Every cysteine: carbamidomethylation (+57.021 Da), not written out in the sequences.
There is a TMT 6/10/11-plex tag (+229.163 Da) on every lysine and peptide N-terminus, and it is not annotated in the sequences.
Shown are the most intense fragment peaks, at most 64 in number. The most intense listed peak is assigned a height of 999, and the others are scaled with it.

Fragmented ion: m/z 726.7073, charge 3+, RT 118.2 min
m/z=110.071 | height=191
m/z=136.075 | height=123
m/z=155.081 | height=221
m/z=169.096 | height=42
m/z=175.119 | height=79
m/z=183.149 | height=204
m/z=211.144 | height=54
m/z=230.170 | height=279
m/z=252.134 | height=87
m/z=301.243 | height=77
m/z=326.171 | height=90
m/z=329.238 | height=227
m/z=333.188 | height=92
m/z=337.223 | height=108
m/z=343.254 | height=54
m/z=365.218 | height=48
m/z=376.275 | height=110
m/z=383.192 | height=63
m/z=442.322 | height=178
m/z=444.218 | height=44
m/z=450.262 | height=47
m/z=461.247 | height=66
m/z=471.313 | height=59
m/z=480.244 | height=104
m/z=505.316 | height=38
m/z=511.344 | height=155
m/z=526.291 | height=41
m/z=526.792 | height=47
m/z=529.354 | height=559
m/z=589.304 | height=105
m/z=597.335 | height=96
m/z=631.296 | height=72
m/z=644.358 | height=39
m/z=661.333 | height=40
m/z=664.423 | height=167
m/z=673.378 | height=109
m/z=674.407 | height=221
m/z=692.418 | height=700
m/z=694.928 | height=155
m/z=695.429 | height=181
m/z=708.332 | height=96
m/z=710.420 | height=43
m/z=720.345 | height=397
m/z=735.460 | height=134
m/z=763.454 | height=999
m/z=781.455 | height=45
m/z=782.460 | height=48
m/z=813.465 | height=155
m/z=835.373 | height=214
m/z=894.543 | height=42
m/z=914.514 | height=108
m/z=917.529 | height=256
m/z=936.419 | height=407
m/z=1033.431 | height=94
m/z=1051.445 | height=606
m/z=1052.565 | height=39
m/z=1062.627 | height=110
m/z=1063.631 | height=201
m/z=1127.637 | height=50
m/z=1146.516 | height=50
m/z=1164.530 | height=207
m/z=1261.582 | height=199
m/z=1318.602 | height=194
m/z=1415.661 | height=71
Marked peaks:
y1 +R 175.119
y3 +SA 333.188
y4 +Q 461.247
y5 +Q 589.304
y6 +M 720.345
y7 +D 835.373
y8 +T 936.419
y9 +D 1051.445
y10 +L 1164.530
y11 +P 1261.582
y11^2 631.296
y12 +G 1318.602
y13 +P 1415.661
y13^2 708.332
b1 +V 329.238
b2 +L 442.322
b3 +S 529.354
b4 +Y 692.418
b5 +A 763.454
b7 +PG 917.529
y4-NH3 444.218
y9-H2O 1033.431
y10-H2O 1146.516
b3-H2O 511.344
b4-H2O 674.407
a1 301.243
a4 664.423
a5 735.460
int PG 155.081
int AP 169.096
int PL-CO 183.149
int PL 211.144
int PGP 252.134
int PLD 326.171
int PGPL 365.218
int GPLD 383.192
int PGPLD 480.244
imm. Y 136.075
cleaved tag 230.170
Matches:
  VLSYAPGPLDTDMQQSAR (prob. 99%)
Elemental formula: C91[13C]4H153N24[15N]O31S; Calculated monoisotopic mass: 2177.0990 Da; Mass error: +0.5 ppm; Share of listed intensity explained: 79%; Backbone bonds with an ion: 16 of 17; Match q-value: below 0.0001; Protein: Sepiapterin reductase (SPR, A0ABI7XKL8); Organism: Felis catus; Observed mass: 2177.100 Da

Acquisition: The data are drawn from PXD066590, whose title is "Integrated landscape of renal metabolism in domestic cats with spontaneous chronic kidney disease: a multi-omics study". Source organism: Felis catus. Recorded for this sample: material: kidney medulla. The protease here was trypsin. Measured on Orbitrap Fusion Lumos.